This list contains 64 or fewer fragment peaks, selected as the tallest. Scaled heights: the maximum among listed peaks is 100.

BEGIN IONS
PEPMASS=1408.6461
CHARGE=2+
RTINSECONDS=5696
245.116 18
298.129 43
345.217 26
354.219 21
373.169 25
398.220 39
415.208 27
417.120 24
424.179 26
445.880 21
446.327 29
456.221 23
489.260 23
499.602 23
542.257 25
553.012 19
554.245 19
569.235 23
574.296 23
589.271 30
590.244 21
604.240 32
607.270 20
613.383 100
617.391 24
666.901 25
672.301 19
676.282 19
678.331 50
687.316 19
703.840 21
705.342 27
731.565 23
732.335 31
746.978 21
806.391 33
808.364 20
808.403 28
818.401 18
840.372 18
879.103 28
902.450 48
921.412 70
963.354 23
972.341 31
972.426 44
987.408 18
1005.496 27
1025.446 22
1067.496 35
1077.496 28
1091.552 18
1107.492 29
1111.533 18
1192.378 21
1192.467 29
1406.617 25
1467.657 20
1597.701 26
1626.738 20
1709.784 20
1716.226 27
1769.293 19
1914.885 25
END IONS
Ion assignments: {"y6": 678.331, "y7 +Q": 806.391, "y8 +D": 921.412, "y9 +W": 1107.492, "y13": 1626.738, "b7": 687.316, "b16": 1709.784}
Peptide candidates: {"TDVTNGVTLSSN(deam)FQMLWDQTSSEVR": "25%", "TDVTN(deam)GVTLSSNFQMLWDQTSSEVR": "25%"}
Measured neutral mass: 2815.278 Da

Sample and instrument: The sample is from Rattus norvegicus. Conditions of this sample: strain: Sprague-Dawley; material: liver tissue. Enzymatic digestion was performed using trypsin. The instrument was impact II.